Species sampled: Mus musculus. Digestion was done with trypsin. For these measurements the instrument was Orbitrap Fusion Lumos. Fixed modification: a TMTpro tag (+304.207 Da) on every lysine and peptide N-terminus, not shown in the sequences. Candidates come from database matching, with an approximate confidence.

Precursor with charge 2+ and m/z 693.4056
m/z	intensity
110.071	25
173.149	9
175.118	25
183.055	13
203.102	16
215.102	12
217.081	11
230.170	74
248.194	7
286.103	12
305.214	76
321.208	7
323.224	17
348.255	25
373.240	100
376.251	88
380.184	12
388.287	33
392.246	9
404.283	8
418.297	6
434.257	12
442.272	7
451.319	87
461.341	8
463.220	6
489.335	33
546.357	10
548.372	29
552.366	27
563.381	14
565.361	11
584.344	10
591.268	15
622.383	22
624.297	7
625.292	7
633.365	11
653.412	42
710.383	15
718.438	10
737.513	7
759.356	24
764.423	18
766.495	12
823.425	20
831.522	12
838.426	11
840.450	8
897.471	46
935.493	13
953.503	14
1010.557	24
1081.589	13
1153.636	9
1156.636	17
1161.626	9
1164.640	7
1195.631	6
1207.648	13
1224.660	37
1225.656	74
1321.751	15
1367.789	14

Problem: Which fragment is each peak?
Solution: 451.319 is y1; 565.361 is y2; 622.383 is y3; 840.450 is y4; 897.471 is y5; 1010.557 is y6; 376.251 is b1; 489.335 is b2; 546.357 is b3; 764.423 is b4; 935.493 is b6; 823.425 is y4-NH3; 348.255 is a1; 461.341 is a2; 305.214 is cleaved tag

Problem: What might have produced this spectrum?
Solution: AIGW(+31.99)GNK
Chance of being right: 90%

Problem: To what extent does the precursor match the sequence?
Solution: With a calculated m/z of 693.4053, the error comes to +0.5 ppm.

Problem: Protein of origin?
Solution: Metaxin-2 (Mtx2, O88441), residues 171 to 177.

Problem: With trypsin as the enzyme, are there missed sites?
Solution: Zero.